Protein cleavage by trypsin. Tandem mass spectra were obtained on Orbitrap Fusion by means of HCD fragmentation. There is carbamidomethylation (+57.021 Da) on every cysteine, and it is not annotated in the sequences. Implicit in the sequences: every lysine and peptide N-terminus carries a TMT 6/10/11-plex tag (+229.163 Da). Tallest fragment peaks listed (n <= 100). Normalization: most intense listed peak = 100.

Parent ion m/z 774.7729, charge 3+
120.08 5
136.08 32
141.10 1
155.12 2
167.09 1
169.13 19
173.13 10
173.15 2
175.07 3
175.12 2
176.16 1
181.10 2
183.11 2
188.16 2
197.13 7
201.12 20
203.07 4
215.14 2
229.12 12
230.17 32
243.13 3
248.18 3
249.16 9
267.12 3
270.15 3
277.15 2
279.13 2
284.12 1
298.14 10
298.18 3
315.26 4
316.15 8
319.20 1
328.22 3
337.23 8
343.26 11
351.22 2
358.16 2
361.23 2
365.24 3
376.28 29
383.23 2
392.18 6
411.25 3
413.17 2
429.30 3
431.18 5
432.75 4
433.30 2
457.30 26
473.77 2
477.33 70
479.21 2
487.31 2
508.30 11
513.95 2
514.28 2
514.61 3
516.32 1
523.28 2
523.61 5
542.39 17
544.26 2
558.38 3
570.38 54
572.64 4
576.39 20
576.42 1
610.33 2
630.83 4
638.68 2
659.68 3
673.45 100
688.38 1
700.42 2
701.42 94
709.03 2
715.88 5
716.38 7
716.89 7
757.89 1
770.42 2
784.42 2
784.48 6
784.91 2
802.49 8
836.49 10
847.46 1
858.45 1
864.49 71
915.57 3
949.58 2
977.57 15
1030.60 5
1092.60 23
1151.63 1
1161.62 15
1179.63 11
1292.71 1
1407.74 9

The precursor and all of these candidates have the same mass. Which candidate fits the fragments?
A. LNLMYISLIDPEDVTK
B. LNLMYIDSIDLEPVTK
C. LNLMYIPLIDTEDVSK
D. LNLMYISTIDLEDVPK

Select B (LNLMYIDSIDLEPVTK). Per candidate, the matched b and y ions number 9 for A, 18 for B, 7 for C and 7 for D.

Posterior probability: 99%
Peak labels: 376.28 y1 +K | 477.33 y2 +T | 576.39 y3 +V | 673.45 y4 +P | 337.23 y4 2+ | 802.49 y5 +E | 915.57 y6 +L | 1030.60 y7 +D | 343.26 b1 +L | 457.30 b2 +N | 570.38 b3 +L | 701.42 b4 +M | 864.49 b5 +Y | 977.57 b6 +I | 1092.60 b7 +D | 1179.63 b8 +S | 1292.71 b9 +I | 1407.74 b10 +D | 558.38 y3-H2O | 328.22 y4-H2O 2+ | 784.48 y5-H2O | 847.46 b5-NH3 | 1161.62 b8-H2O | 315.26 a1 | 429.30 a2 | 542.39 a3 | 836.49 a5 | 949.58 a6 | 1151.63 a8 | 169.13 internal PV-CO | 173.13 internal SI-CO | 175.07 internal DS-CO | 183.11 internal SI-H2O | 197.13 internal PV | 201.12 internal SI | 203.07 internal DS | 215.14 internal LE-CO | 229.12 internal ID | 243.13 internal LE | 249.16 internal YI-CO | 277.15 internal YI | 298.14 internal IDS-H2O | 298.18 internal PVT | 316.15 internal IDS | 358.16 internal DLE | 392.18 internal YID | 431.18 internal DSID | 479.21 internal YIDS | 136.08 imm Y | 230.17 intact tag